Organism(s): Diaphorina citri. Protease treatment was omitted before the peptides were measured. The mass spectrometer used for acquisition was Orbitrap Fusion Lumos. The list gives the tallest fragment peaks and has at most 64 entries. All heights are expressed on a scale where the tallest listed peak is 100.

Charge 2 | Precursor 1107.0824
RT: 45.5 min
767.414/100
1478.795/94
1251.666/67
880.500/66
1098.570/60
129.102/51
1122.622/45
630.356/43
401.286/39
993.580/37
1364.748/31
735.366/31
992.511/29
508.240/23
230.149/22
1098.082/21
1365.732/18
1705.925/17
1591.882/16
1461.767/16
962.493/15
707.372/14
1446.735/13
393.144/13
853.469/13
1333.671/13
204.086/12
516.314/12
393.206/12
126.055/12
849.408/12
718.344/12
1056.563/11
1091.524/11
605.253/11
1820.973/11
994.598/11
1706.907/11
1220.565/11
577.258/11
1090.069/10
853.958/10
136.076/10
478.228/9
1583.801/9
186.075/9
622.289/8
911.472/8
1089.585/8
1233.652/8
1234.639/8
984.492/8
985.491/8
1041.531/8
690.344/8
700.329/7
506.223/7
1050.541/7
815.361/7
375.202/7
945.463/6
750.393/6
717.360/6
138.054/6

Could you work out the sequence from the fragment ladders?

With m/z 1107.0824 and charge 2+, the precursor has a neutral mass of 2212.150 Da.

The y ladder begins at 19.018 (water plus a proton) and is read from the C-terminus:
y ion 401.286: +382.268 = a gap, not read here
y ion 516.314: +115.028 = D
y ion 630.356: +114.042 = N
y ion 767.414: +137.058 = H
y ion 880.500: +113.086 = L/I
y ion 993.580: +113.080 = L/I
y ion 1122.622: +129.042 = E
y ion 1251.666: +129.044 = E
y ion 1364.748: +113.082 = L/I
y ion 1478.795: +114.047 = N
y ion 1591.882: +113.087 = L/I
y ion 1705.925: +114.043 = N
Remainder from the last y ion to MH+: 507.23 = a gap, not read here

b ladder, read from the N-terminal end, beginning with a proton (1.007):
b2 230.149: +229.142 = a mass that would fit K + T
b3 393.206: +163.057 = Y
b4 508.240: +115.034 = D
b5 622.289: +114.049 = N
b6 735.366: +113.077 = L/I
b7 849.408: +114.042 = N
b8 962.493: +113.085 = L/I
b9 1091.524: +129.031 = E
b10 1220.565: +129.041 = E
b12 1446.735: +226.170 = maybe L/I + L/I
b13 1583.801: +137.066 = H

Result: [gap 229.142]YDNLNLEELLHND[gap 382.268], incomplete where a mass is shown. L is written for L/I.

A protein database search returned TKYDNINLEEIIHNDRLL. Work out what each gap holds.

Gap 229.142 -> TK (229.143)
Gap 382.268 -> RLL (382.269)
The whole peptide comes to 2212.149 Da, against 2212.150 measured.

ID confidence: very strong
Labelled peaks: 136.076 Y immonium; 230.149 b2; 375.202 b3-H2O; 393.206 b3; 401.286 y3; 506.223 int. YDNI; 508.240 b4; 516.314 y4; 605.253 b5-NH3; 622.289 b5; 630.356 y5; 707.372 a6; 717.360 b6-H2O; 718.344 b6-NH3; 735.366 b6; 750.393 y6-NH3; 767.414 y6; 849.408 b7; 853.469 y14^2; 880.500 y7; 945.463 b8-NH3; 962.493 b8; 992.511 y16^2; 993.580 y8; 1041.531 b17^2; 1056.563 y17^2; 1091.524 b9; 1098.082 parent-H2O^2; 1098.570 parent-NH3^2; 1122.622 y9; 1220.565 b10; 1233.652 y10-H2O; 1234.639 y10-NH3; 1251.666 y10; 1333.671 b11; 1364.748 y11; 1446.735 b12; 1461.767 y12-NH3; 1478.795 y12; 1583.801 b13; 1591.882 y13; 1705.925 y14